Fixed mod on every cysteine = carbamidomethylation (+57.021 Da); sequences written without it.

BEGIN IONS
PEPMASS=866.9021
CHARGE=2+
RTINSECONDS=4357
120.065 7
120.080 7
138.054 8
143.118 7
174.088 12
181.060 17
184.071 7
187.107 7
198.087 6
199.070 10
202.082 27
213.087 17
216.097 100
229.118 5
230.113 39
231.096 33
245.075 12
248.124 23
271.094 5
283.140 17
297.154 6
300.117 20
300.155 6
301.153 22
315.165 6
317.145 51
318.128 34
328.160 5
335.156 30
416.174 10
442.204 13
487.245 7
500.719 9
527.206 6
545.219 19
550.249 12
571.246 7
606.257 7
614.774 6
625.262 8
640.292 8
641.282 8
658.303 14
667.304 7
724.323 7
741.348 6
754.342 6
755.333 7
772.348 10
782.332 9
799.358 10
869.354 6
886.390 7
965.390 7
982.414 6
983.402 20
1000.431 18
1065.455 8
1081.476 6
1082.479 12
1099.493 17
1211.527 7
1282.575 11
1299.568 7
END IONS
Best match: NSVDELNNNVEAVSQT
Estimated confidence: 0.99
Calculated mass: 1731.7911 Da
Error: -0.9 ppm
Bond coverage: 13 of 15
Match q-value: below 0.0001
Protein: Fibrinogen beta chain (FGB, P02675)
Location: 125-140
Observed mass: 1731.790 Da
Peptide ends: one end was not made by the enzyme
Peak labels: 120.065: y1, 248.124: y2, 335.156: y3, 202.082: b2, 301.153: b3, 416.174: b4, 545.219: b5, 658.303: b6, 772.348: b7, 886.390: b8, 1000.431: b9, 1099.493: b10, 1299.568: b12, 230.113: y2-H2O, 231.096: y2-NH3, 317.145: y3-H2O, 318.128: y3-NH3, 487.245: y5-H2O, 184.071: b2-H2O, 283.140: b3-H2O, 527.206: b5-H2O, 640.292: b6-H2O, 641.282: b6-NH3, 754.342: b7-H2O, 869.354: b8-NH3, 982.414: b9-H2O, 983.402: b9-NH3, 1082.479: b10-NH3, 1211.527: b11-NH3, 174.088: a2, 187.107: internal SV, 198.087: internal SQ-H2O, 216.097: internal SQ, 229.118: internal VE, 245.075: internal DE, 297.154: internal VSQ-H2O, 300.155: internal VEA, 315.165: internal VSQ, 328.160: internal NNV, 442.204: internal NNNV

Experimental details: The sample was prepared from Homo sapiens. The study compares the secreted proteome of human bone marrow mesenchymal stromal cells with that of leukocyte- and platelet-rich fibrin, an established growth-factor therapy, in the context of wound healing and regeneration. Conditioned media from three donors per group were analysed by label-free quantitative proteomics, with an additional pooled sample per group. Recorded for this sample: material: L-PRF conditioned medium; extract: conditioned medium, 3 kDa ultrafiltration. Protease for the digest: trypsin. Measured on LTQ Orbitrap Elite (HCD).